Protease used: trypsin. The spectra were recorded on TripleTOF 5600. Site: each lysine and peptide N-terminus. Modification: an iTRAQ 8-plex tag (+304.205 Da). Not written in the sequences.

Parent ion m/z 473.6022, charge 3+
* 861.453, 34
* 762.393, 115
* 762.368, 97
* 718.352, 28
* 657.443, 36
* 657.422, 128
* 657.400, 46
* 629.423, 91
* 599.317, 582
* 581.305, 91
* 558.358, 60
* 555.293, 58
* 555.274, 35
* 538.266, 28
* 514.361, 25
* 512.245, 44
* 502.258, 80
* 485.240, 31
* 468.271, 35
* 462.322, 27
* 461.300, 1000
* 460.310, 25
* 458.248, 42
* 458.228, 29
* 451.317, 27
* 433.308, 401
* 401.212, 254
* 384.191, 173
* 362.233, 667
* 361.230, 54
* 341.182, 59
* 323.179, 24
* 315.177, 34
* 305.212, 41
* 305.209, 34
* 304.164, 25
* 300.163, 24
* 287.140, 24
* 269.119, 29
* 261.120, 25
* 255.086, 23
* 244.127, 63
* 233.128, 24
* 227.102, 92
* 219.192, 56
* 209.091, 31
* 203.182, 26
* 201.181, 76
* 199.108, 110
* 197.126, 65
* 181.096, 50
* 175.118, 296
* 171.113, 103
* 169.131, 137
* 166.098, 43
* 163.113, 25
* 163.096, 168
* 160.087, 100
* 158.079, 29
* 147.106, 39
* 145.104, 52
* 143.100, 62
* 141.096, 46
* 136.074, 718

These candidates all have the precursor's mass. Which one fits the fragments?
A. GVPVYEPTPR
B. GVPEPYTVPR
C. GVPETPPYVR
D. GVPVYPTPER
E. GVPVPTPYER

Final answer: D, GVPVYPTPER. Count the b and y ions that match: 9 for A, 5 for B, 5 for C, 12 for D and 8 for E.

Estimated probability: 99%
Interpreted peaks:
m/z 136.074: immonium Y
m/z 171.113: int(PT-CO)
m/z 175.118: y1
m/z 181.096: int(PT-H2O)
m/z 197.126: int(VP)
m/z 199.108: int(PT)
m/z 209.091: int(PE-H2O)
m/z 227.102: int(PE)
m/z 233.128: int(YP-CO)
m/z 261.120: int(YP)
m/z 287.140: y2-NH3
m/z 300.163: y5++
m/z 304.164: y2
m/z 305.212: cleaved tag
m/z 362.233: b1
m/z 384.191: y3-NH3
m/z 401.212: y3
m/z 433.308: a2
m/z 461.300: b2
m/z 485.240: y4-NH3
m/z 502.258: y4
m/z 558.358: b3
m/z 581.305: y5-H2O
m/z 599.317: y5
m/z 629.423: a4
m/z 657.422: b4
m/z 762.368: y6
m/z 861.453: y7